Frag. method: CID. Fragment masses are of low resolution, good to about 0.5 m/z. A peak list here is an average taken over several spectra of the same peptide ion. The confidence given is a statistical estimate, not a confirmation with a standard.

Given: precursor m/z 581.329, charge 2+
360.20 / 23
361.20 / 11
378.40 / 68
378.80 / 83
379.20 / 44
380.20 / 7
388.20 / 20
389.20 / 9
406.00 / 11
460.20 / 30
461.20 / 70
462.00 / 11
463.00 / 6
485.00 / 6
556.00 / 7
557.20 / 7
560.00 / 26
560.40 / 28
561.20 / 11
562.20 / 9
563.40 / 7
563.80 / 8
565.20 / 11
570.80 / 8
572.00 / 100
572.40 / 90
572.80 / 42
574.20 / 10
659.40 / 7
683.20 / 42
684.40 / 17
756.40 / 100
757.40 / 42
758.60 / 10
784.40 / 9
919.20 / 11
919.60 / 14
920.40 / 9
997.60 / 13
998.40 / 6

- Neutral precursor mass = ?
  1160.643 Da, i.e. (m/z − 1.00728) × 2.

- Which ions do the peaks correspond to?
  y4	360.20
y5	461.20
y6	560.40
y7	659.40
y8	756.40
y8 2+	378.80
y9	919.60
y9 2+	460.20
b3	406.00
b3-H2O	388.20
b4-H2O	485.00
b7-H2O	784.40
b10-H2O	997.60
precursor-H2O 2+	572.00
y8 iso1	757.40
y9 iso1	920.40
b10-H2O iso1	998.40

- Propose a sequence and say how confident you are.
  ELYPVVTGGVK, confident

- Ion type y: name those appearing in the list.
  y4, y5, y6, y7, y8 and y9.

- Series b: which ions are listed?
  b3.